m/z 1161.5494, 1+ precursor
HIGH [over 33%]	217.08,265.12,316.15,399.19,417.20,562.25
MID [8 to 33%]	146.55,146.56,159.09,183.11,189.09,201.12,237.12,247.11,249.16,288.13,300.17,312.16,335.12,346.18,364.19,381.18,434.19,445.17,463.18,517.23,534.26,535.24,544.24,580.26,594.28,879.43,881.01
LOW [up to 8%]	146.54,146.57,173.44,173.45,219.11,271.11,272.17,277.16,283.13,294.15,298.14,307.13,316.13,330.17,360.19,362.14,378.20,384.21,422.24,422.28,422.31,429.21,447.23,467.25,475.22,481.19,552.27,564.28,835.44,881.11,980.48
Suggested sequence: SEVTYIWTY, confident
Mods: none
Monoisotopic mass: 1160.5390 Da
Matched intensity: 52%
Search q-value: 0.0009
Protein's organism: Homo sapiens
Neutral mass: 1160.542 Da
Order taken from the database: S1-E2, I6-W7
Ions assigned: 159.09 [immonium W], 189.09 [a2], 217.08 [b2], 265.12 [y2-H2O], 283.13 [y2], 312.16 [int. EVT-H2O], 316.15 [b3], 330.17 [int. EVT], 346.18 [int. VTY-H2O], 360.19 [int. TYI-H2O], 364.19 [int. VTY], 378.20 [int. TYI], 399.19 [b4-H2O], 417.20 [b4], 552.27 [a5], 562.25 [b5-H2O], 564.28 [y4-H2O], 580.26 [b5], 879.43 [b7], 980.48 [b8]

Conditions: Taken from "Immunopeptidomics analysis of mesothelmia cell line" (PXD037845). The sample originates from Homo sapiens. The peptides under study were measured in the absence of a protease digestion step. The instrument used was Orbitrap Fusion.